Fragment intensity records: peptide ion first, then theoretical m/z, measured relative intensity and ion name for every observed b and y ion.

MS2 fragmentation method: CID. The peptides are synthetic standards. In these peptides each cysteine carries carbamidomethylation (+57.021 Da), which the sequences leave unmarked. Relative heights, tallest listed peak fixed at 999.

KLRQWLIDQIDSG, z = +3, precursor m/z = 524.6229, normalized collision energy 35
```text
163.071|50 y2
242.186|30 b2
278.098|30 y3
413.258|50 b6(2+)
469.800|90 b7(2+)
527.314|30 b8(2+)
591.343|280 b9(2+)
634.268|60 y6
647.885|719 b10(2+)
705.399|999 b11(2+)
712.425|10 b5
748.915|280 b12(2+)
```

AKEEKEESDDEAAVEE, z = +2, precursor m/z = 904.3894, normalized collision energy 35
```text
277.103|30 y2
329.182|20 b3
447.209|20 y4
458.225|20 b4
518.246|20 y5
586.320|40 b5
645.770|20 b11(2+)
647.288|70 y6
681.289|10 b12(2+)
715.362|150 b6
716.807|100 b13(2+)
740.302|20 y13(2+)
766.342|579 b14(2+)
830.863|999 b15(2+)
844.405|30 b7
868.871|70 y15(2+)
877.342|30 y8
1093.417|50 y10
1161.491|240 b10
1222.459|30 y11
1290.533|20 b11
1361.570|20 b12
1479.597|30 y13
1531.676|140 b14
1608.640|40 y14
```

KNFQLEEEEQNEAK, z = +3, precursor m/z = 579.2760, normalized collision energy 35
```text
218.150|170 y2
243.145|110 b2
259.640|120 b4(2+)
295.151|50 y5(2+)
316.182|80 b5(2+)
347.193|120 y3
359.672|150 y6(2+)
380.703|450 b6(2+)
390.214|90 b3
424.193|150 y7(2+)
445.224|410 b7(2+)
461.235|559 y4
488.715|290 y8(2+)
509.746|609 b8(2+)
518.272|440 b4
553.236|280 y9(2+)
589.294|539 y5
609.778|160 y10(2+)
631.356|679 b5
638.296|519 b10(2+)
673.807|70 y11(2+)
695.318|220 b11(2+)
718.337|719 y6
747.341|30 y12(2+)
759.839|370 b12(2+)
760.399|999 b6
795.358|949 b13(2+)
804.363|30 y13(2+)
847.379|400 y7
889.441|290 b7
976.422|290 y8
1018.484|120 b8
1105.464|30 y9
1147.527|40 b9
```

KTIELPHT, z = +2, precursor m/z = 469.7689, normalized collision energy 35
```text
230.150|60 b2
257.124|120 y2
341.710|60 b6(2+)
343.234|40 b3
354.177|260 y3
355.198|100 y6(2+)
405.721|50 y7(2+)
410.240|999 b7(2+)
585.361|170 b5
596.304|130 y5
682.413|100 b6
709.388|300 y6
810.436|679 y7
819.472|20 b7
```

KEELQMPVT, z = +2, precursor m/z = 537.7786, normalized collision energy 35
```text
219.134|10 y2
258.145|20 b2
316.187|529 y3
380.189|50 b6(2+)
387.187|40 b3
428.715|180 b7(2+)
447.227|519 y4
478.250|929 b8(2+)
500.271|220 b4
575.286|100 y5
628.330|569 b5
688.370|120 y6
759.371|999 b6
817.412|40 y7
856.423|20 b7
946.455|20 y8
955.492|629 b8
```

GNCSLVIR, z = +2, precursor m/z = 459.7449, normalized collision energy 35
```text
172.072|150 b2
175.119|300 y1
288.203|849 y2
332.102|480 b3
374.213|999 y6(2+)
387.271|839 y3
419.134|80 b4
431.234|100 y7(2+)
500.355|390 y4
532.218|240 b5
587.388|979 y5
631.287|240 b6
744.371|280 b7
747.418|719 y6
```

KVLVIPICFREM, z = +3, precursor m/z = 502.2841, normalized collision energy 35
```text
277.207|10 b5(2+)
291.639|40 y4(2+)
325.734|440 b6(2+)
341.255|10 b3
371.654|460 y5(2+)
382.276|130 b7(2+)
435.202|60 y3
440.323|180 b4
462.291|360 b8(2+)
476.723|999 y7(2+)
533.265|170 y8(2+)
535.825|30 b9(2+)
553.407|739 b5
582.270|430 y4
613.876|50 b10(2+)
650.460|160 b6
678.397|100 b11(2+)
742.301|629 y5
763.544|190 b7
855.385|50 y6
923.575|20 b8
952.438|50 y7
```

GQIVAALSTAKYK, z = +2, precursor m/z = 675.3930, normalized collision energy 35
```text
299.171|230 b3
310.176|100 y2
398.240|80 b4
438.271|60 y3
441.258|80 y8(2+)
469.277|80 b5
476.777|70 y9(2+)
509.308|100 y4
520.809|40 b11(2+)
526.311|160 y10(2+)
540.314|120 b6
582.853|420 y11(2+)
602.340|30 b12(2+)
610.356|240 y5
646.882|130 y12(2+)
653.398|200 b7
697.388|539 y6
740.430|50 b8
810.472|440 y7
841.478|20 b9
881.509|729 y8
912.515|40 b10
952.546|999 y9
1040.610|20 b11
1051.615|599 y10
1164.699|160 y11
1203.673|120 b12
```

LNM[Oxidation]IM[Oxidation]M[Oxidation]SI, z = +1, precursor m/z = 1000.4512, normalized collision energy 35
```text
375.170|10 b3
513.205|230 y4
626.289|160 y5
635.289|190 b5
773.324|170 y6
782.325|180 b6
869.357|569 b7
887.367|999 y7
```

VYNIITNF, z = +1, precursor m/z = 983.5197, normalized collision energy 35
```text
377.182|210 b3
381.177|10 y3
490.266|480 b4
494.261|100 y4
603.350|839 b5
607.345|50 y5
704.398|470 b6
721.388|90 y6
818.441|999 b7
884.451|30 y7
```

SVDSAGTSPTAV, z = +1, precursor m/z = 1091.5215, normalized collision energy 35
```text
387.224|216 y4
460.204|13 b5
474.256|257 y5
575.304|54 y6
618.273|95 b7
632.325|189 y7
703.362|175 y8
705.305|742 b8
790.394|135 y9
903.405|257 b10
905.421|189 y10
974.443|999 b11
```

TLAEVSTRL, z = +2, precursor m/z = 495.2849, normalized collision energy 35
```text
215.139|300 b2
286.176|100 b3
288.203|40 y2
388.219|50 y7(2+)
389.251|100 y3
415.219|280 b4
429.738|999 b8(2+)
444.761|20 y8(2+)
476.283|470 y4
514.287|140 b5
575.351|340 y5
601.319|40 b6
702.367|10 b7
704.394|240 y6
775.431|849 y7
858.468|140 b8
```

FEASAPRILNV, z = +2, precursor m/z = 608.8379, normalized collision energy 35
```text
232.129|90 y2
277.118|420 b2
345.213|10 y3
348.155|180 b3
435.187|40 b4
458.297|30 y4
470.782|90 y9(2+)
493.277|30 b9(2+)
506.225|340 b5
535.304|80 y10(2+)
550.298|440 b10(2+)
603.277|20 b6
711.451|999 y6
759.378|60 b7
782.488|170 y7
869.520|250 y8
872.462|70 b8
940.557|619 y9
985.547|280 b9
1069.600|50 y10
1099.589|30 b10
```

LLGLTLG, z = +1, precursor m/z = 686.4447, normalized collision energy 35
```text
227.175|40 b2
284.197|100 b3
290.171|30 y3
397.281|180 b4
403.255|20 y4
460.277|50 y5
498.329|549 b5
573.361|50 y6
611.413|999 b6
```